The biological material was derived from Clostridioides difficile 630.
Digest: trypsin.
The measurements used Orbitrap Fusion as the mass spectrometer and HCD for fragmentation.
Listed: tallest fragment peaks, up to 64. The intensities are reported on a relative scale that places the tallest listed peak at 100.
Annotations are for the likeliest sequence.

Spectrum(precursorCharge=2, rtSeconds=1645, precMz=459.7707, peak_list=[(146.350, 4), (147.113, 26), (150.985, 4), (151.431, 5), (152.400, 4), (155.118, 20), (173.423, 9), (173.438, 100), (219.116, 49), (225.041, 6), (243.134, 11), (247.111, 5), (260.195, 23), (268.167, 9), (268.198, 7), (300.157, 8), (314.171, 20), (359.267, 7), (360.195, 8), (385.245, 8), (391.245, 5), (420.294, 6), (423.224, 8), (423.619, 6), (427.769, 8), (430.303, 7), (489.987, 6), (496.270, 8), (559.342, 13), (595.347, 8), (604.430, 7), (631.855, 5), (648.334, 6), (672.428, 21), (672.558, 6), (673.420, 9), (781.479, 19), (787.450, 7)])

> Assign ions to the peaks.
y1 at 147.113, y2 at 260.195, y3 at 359.267, y4 at 430.303, y5 at 559.342, y6 at 672.428, b2 at 247.111, b3 at 360.195, b6-CH4SO at 595.347, a2 at 219.116, prec-CH4SO++ at 427.769, int EAV at 300.157, int LEA at 314.171

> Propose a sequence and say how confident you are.
#1 M(ox)VLEAVLK (confidence 0.99)

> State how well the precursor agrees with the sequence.
Calc. m/z 459.7701, error +1.4 ppm.

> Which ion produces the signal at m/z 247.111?
At m/z 247.111 the ion is b2, which denotes the first 2 residues (MV), charge 1+.

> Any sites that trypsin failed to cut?
Missed cleavages: none.

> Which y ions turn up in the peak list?
y1, y2, y3, y4, y5 and y6.